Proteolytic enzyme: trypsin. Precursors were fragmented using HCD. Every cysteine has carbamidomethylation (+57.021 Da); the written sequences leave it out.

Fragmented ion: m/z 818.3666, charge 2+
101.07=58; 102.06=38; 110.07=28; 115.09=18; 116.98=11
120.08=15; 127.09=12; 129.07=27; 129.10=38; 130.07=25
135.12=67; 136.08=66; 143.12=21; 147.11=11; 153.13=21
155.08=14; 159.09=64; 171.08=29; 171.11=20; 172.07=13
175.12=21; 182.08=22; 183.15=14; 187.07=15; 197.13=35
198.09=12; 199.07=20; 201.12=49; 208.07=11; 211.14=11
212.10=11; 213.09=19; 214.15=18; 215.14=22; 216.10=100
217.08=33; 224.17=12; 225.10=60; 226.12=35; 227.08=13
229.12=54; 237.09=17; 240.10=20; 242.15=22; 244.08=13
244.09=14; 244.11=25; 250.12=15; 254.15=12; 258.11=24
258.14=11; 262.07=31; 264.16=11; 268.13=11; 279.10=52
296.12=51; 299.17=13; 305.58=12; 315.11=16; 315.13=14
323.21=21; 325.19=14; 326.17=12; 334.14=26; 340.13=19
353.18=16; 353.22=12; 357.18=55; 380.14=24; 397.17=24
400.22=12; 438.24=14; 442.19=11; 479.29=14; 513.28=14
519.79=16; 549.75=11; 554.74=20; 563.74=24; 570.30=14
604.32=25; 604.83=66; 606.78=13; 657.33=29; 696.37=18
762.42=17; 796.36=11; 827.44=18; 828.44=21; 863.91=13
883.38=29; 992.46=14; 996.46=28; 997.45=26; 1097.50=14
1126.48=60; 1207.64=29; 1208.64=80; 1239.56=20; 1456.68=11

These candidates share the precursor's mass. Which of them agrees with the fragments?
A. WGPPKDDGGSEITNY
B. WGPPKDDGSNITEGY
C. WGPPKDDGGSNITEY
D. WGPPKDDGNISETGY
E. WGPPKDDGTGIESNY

A

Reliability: 99%
Marked peaks: 102.06 [imm. E], 136.08 [imm. Y], 159.09 [imm. W], 182.08 [y(1)], 244.11 [b(2)], 279.10 [y(2)-NH3], 296.12 [y(2)], 380.14 [y(3)-NH3], 397.17 [y(3)], 554.74 [b(11)-H2O++], 563.74 [b(11)++], 796.36 [b(7)], 1126.48 [b(11)], 1239.56 [b(12)]